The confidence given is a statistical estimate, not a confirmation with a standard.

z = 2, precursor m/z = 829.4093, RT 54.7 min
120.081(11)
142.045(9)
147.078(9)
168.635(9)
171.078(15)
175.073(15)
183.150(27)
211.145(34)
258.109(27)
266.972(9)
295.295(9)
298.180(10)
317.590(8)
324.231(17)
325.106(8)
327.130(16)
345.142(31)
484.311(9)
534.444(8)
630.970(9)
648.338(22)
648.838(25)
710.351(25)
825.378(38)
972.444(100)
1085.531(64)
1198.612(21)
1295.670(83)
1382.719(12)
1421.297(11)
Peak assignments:
710.351  y6
825.378  y7
972.444  y8
1085.531  y9
1198.612  y10
1295.670  y11
648.338  y11++
175.073  b2
258.109  b3-H2O
345.142  b4-H2O
147.078  a2
183.150  PL-CO internal
211.145  PL internal
298.180  SPL internal
324.231  PLL internal
120.081  imm F
648.838  y11++ 13C
Sequence: SSTSPLLFDSNYQAK (high)
Monoisotopic mass: 1656.7995 Da
Precursor error: +2.7 ppm
Matched intensity: 81%
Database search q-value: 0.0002
Protein: Endo-1,4-beta-xylanase F1 (xynF1, O94163)
Location: 303-317
Precursor neutral mass: 1656.804 Da
Order taken from the database: T3-S4, S10-K15

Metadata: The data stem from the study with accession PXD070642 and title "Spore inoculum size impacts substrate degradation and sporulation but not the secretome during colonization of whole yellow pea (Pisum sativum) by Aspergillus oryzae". Species in the dataset: Lathyrus oleraceus and Aspergillus oryzae RIB40. Experimental condition: material: aqueous extract of colonized pea; time: 7 days; medium: whole yellow pea (solid-state fermentation). Cleavage enzyme: trypsin. Instrument for these spectra: Orbitrap Exploris 480.